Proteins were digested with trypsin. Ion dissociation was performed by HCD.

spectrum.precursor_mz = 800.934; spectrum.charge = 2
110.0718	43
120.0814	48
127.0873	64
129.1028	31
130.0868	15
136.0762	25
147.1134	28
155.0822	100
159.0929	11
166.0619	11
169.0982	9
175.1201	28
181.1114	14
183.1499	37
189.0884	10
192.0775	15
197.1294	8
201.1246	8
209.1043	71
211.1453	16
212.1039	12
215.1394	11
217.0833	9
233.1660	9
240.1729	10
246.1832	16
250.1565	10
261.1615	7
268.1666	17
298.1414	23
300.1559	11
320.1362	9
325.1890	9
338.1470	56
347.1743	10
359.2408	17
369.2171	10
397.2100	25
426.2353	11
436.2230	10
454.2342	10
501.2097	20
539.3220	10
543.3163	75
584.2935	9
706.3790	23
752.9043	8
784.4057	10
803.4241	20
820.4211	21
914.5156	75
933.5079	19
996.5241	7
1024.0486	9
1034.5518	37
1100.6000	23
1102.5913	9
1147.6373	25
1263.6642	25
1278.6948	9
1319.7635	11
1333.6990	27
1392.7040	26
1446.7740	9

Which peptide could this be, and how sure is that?
1. GPLGELTLNYPAEVK, 0.99

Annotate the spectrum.
| m/z | ion |
|---|---|
| 155.0822 | b2 |
| 543.3163 | y5 |
| 127.0873 | a2 |
| 1034.5518 | y9 |
| 129.1028 | y1-18 |
| 147.1134 | y1 |
| 1333.6990 | y12 |
| 1147.6373 | y10 |
| 397.2100 | internal PLGE |
| 136.0762 | Y immonium |
| 706.3790 | y6 |
| 298.1414 | internal PAE |
| 820.4211 | y7 |
| 933.5079 | y8 |
| 268.1666 | b3 |
| 246.1832 | y2 |
| 130.0868 | y1-17 |
| 300.1559 | internal LGE |
| 426.2353 | a5 |
| 436.2230 | b5-18 |
| 454.2342 | b5 |
| 250.1565 | b3-18 |
| 240.1729 | a3 |
| 325.1890 | b4 |
| 1446.7740 | y13 |
Likely co-fragmented peptide: AHEYWPLVMDIAR (2+), giving y1 175.1201, b2 209.1043, b3 338.1470, y3 359.2408, b4 501.2097, y8 914.5156, y9 1100.6000, y10 1263.6642, y11 1392.7040